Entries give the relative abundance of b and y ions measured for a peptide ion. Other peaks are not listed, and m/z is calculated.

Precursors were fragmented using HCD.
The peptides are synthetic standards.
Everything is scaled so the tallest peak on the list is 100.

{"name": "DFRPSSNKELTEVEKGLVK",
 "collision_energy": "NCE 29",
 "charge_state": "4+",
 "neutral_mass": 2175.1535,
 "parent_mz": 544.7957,
 "mz_values": [804.363,772.493,752.376,702.841,690.321,686.906,677.357,673.424,638.693,638.320,622.858,587.796,558.337,531.254,501.795,458.273,419.204,416.287,386.750,246.181,147.113],
 "intensity_values": [50.0,16.7,33.3,83.3,33.3,33.3,33.3,50.0,33.3,33.3,100.0,16.7,83.3,50.0,33.3,16.7,33.3,50.0,33.3,16.7,100.0],
 "ann": ["b7","y7","b13++","b12++","b6","y12++","b18+++","y6","y17+++","b11++","y11++","b10++","y10++","b9++","y9++","y12+++","b3","y4","y7++","y2","y1"]}

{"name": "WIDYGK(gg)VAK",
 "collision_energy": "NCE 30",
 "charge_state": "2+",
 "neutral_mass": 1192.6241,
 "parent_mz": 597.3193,
 "mz_values": [1007.552,894.468,877.420,779.441,616.378,578.261,559.356,415.198,317.218,300.171,218.150,147.113],
 "intensity_values": [22.0,100.0,2.0,21.0,14.0,5.0,3.0,5.0,5.0,10.0,6.0,6.0],
 "ann": ["y8","y7","b6","y6","y5","b4","y4","b3","y3","b2","y2","y1"]}

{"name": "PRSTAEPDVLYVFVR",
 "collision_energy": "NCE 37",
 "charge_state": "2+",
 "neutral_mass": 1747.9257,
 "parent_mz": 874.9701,
 "mz_values": [1574.821,1495.779,1475.753,1408.747,1328.684,1307.699,1236.662,1229.616,1107.620,1066.553,1010.567,953.469,895.540,854.400,826.444,796.472,738.380,683.388,664.846,642.321,615.312,554.313,533.780,520.324,513.278,477.238,442.241,427.704,421.256,341.193,274.187,254.161,175.119],
 "intensity_values": [3.0,29.0,7.0,10.0,10.0,15.0,17.0,22.0,100.0,39.0,5.0,34.0,89.0,83.0,10.0,11.0,1.0,11.0,4.0,57.0,19.0,1.0,25.0,9.0,7.0,31.0,3.0,15.0,13.0,7.0,9.0,40.0,66.0],
 "ann": ["b14","y13","b13","y12","b12","y11","y10","b11","y9","b10","y8","b9","y7","b8","y14++","y6","b13++","y5","b12++","b6","b11++","y9++","b10++","y4","b5","b9++","b4","b8++","y3","b3","y2","b2","y1"]}

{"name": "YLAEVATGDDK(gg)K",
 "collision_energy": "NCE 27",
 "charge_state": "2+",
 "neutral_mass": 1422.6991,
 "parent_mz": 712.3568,
 "mz_values": [1260.643,1147.559,1076.522,1035.463,947.479,848.411,777.374,748.388,676.326,647.340,630.825,619.305,576.303,574.283,504.278,477.234,474.243,389.251,348.192,277.155,147.113],
 "intensity_values": [3.0,73.0,32.0,2.0,48.0,100.0,50.0,3.0,36.0,8.0,4.0,6.0,14.0,15.0,6.0,29.0,4.0,20.0,24.0,49.0,5.0],
 "ann": ["y11","y10","y9","b10","y8","y7","y6","b7","y5","b6","y11++","y4","b5","y10++","y3","b4","y8++","y2","b3","b2","y1"]}